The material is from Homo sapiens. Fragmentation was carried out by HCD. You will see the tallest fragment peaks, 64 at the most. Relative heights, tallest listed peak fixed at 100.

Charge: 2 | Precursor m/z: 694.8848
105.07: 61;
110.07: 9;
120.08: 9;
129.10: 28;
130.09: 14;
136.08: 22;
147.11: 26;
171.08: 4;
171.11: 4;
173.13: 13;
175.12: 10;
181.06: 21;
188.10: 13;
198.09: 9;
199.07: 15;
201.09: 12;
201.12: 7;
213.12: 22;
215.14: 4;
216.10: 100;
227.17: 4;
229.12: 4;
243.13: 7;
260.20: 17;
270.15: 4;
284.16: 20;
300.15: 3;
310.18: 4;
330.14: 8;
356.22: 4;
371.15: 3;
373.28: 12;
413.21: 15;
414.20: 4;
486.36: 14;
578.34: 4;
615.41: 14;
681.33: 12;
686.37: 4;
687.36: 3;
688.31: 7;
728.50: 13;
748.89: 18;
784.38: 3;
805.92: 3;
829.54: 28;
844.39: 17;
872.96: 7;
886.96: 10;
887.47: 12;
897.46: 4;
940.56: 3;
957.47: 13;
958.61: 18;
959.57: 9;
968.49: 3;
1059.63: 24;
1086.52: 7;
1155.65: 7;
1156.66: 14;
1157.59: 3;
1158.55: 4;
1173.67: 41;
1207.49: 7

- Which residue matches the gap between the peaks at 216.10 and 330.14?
  A difference of 114.04 is observed; it matches asparagine (N), residue mass 114.04.

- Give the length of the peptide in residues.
  A total of 12 residues.

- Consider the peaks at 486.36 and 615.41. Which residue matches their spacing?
  The spacing comes out at 129.05. That corresponds to glutamate (E), residue mass 129.04.

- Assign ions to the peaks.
  147.11 -> y1 +K; 260.20 -> y2 +L; 373.28 -> y3 +L; 486.36 -> y4 +L; 615.41 -> y5 +E; 829.54 -> y7 +TL; 1059.63 -> y9 +TE; 1173.67 -> y10 +N; 216.10 -> b2 +SQ; 330.14 -> b3 +N; 129.10 -> y1-H2O; 130.09 -> y1-NH3; 940.56 -> y8-H2O; 1155.65 -> y10-H2O; 578.34 -> y10-H2O++; 198.09 -> b2-H2O; 199.07 -> b2-NH3; 188.10 -> a2; 686.37 -> p-NH3++; 215.14 -> internal-TL; 227.17 -> internal-LL; 243.13 -> internal-LE; 356.22 -> internal-LEL

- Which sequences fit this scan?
  SQNTETLELLLK
ID confidence: secure
Other candidates: none

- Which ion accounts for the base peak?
  Ion: b2. m/z: 216.10. Corresponds to the first 2 residues (SQ), charge 1+.

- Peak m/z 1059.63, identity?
  The annotation at m/z 1059.63 is y9, which stands for the last 9 residues (TETLELLLK), charge 1+.

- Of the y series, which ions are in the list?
  y1, y2, y3, y4, y5, y7, y9 and y10.

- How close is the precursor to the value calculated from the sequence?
  The theoretical value, m/z 694.8852, yields a relative error of -0.6 ppm.